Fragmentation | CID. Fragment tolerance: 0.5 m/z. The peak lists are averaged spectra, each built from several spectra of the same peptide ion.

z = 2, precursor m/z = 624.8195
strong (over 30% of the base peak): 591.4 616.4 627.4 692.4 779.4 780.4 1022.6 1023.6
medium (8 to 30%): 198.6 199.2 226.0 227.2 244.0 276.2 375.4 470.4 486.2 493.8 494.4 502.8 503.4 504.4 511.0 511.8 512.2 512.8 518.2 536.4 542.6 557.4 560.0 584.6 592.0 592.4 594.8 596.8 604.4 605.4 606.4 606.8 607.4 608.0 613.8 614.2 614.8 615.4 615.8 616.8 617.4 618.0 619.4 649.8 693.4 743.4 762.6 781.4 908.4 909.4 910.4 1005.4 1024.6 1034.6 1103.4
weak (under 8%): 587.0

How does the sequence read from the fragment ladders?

The precursor at m/z 624.8195 with charge 2+ has a neutral mass of 1247.624 Da.

y ions, from the C-terminus, starting at water plus a proton (19.018):
y2 276.2: +257.2 = a mass that would fit A + W, or E + K/Q, or R + T
y3 375.4: +99.2 = V
y4 504.4: +129.0 = E
y5 591.4: +87.0 = S
y6 692.4: +101.0 = T
y7 779.4: +87.0 = S
y8 908.4: +129.0 = E
y9 1022.6: +114.2 = N
Spacing between the final y ion and MH+: 226.0 = a mass that would fit E + P, or L/I + L/I

b ions read from the N-terminal end; the starting point is a proton (1.007):
b2 227.2: +226.2 = a mass that would fit E + P, or L/I + L/I
b4 470.4: +243.2 = a mass that would fit D + K/Q, or E + N, or G + W, or R + S
b5 557.4: +87.0 = S

From these steps alone: [226.2]NESTSEV[257.2].

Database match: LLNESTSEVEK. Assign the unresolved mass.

226.2 = LL (calculated 226.168)
257.2 = EK (calculated 257.138)
Total: 1247.625 Da calculated, 1247.624 Da from the precursor.

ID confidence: confident, 99%
Marked peaks:
ion	m/z
a2	199.2
b2	227.2
y2	276.2
y3	375.4
b4	470.4
y4	504.4
y9++	511.8
b5	557.4
y5	591.4
p-H2O++	615.8
y6	692.4
y6 isotope	693.4
y7	779.4
y7 isotope	780.4
y8	908.4
y8 isotope	909.4
y9	1022.6
y9 isotope	1023.6